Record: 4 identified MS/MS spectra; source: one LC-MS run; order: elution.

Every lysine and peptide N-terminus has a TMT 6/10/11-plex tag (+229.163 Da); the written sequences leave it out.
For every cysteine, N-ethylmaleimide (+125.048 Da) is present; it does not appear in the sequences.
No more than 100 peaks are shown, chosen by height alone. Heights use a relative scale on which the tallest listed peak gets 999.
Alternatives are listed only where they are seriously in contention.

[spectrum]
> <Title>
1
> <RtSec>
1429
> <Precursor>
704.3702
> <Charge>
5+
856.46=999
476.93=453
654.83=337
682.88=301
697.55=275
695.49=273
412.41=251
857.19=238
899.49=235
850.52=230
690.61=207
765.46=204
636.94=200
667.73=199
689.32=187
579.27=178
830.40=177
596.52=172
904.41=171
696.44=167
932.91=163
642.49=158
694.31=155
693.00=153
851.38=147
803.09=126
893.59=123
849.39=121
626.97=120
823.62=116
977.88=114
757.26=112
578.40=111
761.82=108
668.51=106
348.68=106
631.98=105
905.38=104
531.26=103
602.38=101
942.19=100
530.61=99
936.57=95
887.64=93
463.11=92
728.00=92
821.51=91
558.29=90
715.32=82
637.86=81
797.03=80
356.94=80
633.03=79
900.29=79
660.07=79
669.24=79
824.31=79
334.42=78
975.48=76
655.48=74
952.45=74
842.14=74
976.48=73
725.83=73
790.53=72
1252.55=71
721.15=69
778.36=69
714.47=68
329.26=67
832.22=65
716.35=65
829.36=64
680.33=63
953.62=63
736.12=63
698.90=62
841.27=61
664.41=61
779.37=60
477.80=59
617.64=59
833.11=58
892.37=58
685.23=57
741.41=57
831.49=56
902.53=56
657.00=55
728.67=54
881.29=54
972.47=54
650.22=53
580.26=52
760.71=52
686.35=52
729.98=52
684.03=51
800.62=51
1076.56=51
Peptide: AQEHQEPAESALKGETGALHANTSGSPSVR, probability 0.99
Molecular formula: C142[13C]8H243N43[15N]2O52
From protein: Ubiquinone biosynthesis O-methyltransferase, mitochondrial (Coq3, Q8BMS4)
Location: 336-365
Order not shown by the fragments: A1-E3, H4-E6, P7-E9, S10-E15, T16-H20, G25-R30
Fragment matches: 602.38 y6, 689.32 y7 +S, 790.53 y8 +T, 904.41 y9 +N, 975.48 y10 +A, 728.00 y15^2, 757.26 y21^3, 856.46 y24^3 +PAE, 558.29 b3 +AQE, 952.45 b6 +HQE, 476.93 b6^2, 682.88 b15-H2O^3, 695.49 b4 or b11-H2O^2, 905.38 y9 iso1

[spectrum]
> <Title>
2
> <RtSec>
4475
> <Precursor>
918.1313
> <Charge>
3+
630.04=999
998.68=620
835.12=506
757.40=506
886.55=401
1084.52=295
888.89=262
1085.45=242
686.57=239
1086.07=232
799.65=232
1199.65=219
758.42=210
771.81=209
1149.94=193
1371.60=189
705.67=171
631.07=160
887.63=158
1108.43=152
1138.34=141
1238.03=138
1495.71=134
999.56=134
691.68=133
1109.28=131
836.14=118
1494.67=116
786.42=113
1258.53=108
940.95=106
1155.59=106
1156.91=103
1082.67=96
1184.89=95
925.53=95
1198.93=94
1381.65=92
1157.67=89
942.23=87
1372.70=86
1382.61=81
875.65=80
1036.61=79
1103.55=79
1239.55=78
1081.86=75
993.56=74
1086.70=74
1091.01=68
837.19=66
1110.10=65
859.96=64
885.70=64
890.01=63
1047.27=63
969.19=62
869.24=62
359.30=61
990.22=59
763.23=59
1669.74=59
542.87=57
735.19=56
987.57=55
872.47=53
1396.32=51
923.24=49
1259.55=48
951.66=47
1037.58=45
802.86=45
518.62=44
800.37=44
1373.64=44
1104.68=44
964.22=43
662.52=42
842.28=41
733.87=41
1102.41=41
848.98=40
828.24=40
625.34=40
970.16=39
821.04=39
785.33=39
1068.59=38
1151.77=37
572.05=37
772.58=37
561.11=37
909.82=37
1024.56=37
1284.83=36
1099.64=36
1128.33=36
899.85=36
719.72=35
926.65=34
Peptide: SRSELCLDLPEAPDDPAALETR, probability 0.99
Molecular formula: C114[13C]4H191N30[15N]O42S
From protein: KN motif and ankyrin repeat domain-containing protein 2 (Kank2, Q8BX02)
Location: 246-267
Order not shown by the fragments: S1-D8, P10-E11, A18-R22
Fragment matches: 757.40 y7, 872.47 y8 +D, 987.57 y9 +D, 1084.52 y10 +P, 1155.59 y11 +A, 1381.65 y13 +PE, 691.68 y13^2, 1494.67 y14 +L, 1258.53 b8, 630.04 b8^2, 1371.60 b9 +L, 686.57 b9^2, 799.65 b11^2 +PE, 835.12 b12^2 +A, 940.95 b14^2 +PD, 998.68 b15^2 +D, 1047.27 b16^2 +P, 1082.67 b17^2 +A, 758.42 y7 iso1, 1085.45 y10 iso1, 1259.55 b8 iso1, 1372.70 b9 iso1, 1382.61 y13 iso1, 1495.71 y14 iso1

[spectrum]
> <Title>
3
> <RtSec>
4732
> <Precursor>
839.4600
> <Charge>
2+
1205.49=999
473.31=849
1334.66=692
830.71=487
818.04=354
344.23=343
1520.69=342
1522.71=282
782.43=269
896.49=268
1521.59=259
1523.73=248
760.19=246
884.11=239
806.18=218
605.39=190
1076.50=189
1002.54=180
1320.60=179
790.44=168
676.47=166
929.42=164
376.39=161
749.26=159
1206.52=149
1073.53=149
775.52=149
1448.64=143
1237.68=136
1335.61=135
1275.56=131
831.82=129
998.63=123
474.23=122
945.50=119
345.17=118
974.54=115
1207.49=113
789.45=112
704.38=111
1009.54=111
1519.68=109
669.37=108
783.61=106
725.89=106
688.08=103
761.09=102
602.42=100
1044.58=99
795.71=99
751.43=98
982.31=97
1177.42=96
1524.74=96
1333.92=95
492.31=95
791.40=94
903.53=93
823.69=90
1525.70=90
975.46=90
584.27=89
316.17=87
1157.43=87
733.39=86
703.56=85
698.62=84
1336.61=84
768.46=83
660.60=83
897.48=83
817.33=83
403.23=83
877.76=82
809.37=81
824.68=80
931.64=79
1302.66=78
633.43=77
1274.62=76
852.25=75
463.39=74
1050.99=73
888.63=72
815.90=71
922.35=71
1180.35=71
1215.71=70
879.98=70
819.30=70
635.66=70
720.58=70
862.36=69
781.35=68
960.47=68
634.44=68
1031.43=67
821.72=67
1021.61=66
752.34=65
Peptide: NPCIFFEPK, probability 0.99
Molecular formula: C74[13C]8H122N14[15N]2O19S
From protein: 2-oxoisovalerate dehydrogenase subunit beta, mitochondrial (Bckdhb, Q6P3A8)
Location: 231-239
Order not shown by the fragments: none
Fragment matches: 376.39 y1 +K, 473.31 y2 +P, 602.42 y3 +E, 749.26 y4 +F, 896.49 y5 +F, 1009.54 y6 +I, 1237.68 y7 +C, 1334.66 y8 +P, 344.23 b1 +N, 669.37 b3 +PC, 782.43 b4 +I, 929.42 b5 +F, 1076.50 b6 +F, 1205.49 b7 +E, 1302.66 b8 +P, 316.17 a1, 1274.62 a8, 830.71 precursor-H2O^2, 474.23 y2 iso1, 783.61 b4 iso1, 897.48 y5 iso1, 1206.52 b7 iso1, 1335.61 y8 iso1

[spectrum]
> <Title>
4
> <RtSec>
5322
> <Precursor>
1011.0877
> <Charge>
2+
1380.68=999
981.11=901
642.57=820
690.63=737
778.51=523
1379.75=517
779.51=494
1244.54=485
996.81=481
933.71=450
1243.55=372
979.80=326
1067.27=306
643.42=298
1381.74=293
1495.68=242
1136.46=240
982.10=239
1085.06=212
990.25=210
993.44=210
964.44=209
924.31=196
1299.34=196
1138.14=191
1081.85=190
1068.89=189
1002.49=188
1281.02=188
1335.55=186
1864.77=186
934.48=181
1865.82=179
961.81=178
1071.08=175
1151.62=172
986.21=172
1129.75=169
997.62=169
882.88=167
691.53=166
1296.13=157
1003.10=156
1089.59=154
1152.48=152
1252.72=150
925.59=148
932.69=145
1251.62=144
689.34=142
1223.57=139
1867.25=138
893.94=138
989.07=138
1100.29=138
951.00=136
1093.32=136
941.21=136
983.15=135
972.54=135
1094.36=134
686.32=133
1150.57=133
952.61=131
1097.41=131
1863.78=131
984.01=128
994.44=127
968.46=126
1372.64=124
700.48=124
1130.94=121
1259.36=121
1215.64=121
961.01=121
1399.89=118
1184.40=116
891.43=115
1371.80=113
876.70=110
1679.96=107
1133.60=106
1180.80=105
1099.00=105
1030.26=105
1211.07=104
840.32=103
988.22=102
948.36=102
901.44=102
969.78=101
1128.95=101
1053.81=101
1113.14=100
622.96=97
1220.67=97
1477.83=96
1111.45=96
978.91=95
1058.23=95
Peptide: LALDGATWADVFKR, probability 0.99
Molecular formula: C88[13C]8H151N21[15N]2O24
From protein: Putative phospholipase B-like 2 (Plbd2, Q3TCN2)
Location: 360-373
Order not shown by the fragments: L1-D4, G5-A6, A9-D10, V11-R14
Fragment matches: 778.51 y4, 964.44 y6 +AD, 1150.57 y7 +W, 1251.62 y8 +T, 1379.75 y10 +GA, 690.63 y10^2, 642.57 b4, 1243.55 b10, 643.42 b4 iso1

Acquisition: Origin (species): Mus musculus. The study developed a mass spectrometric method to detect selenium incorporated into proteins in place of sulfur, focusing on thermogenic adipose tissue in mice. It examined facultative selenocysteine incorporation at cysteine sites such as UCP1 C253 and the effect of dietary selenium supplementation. Digestion of the proteins employed trypsin. The fragmentation method was CID, and the measurements were made on LTQ Orbitrap Velos. MS2 resolution: low (0.5 m/z tolerance).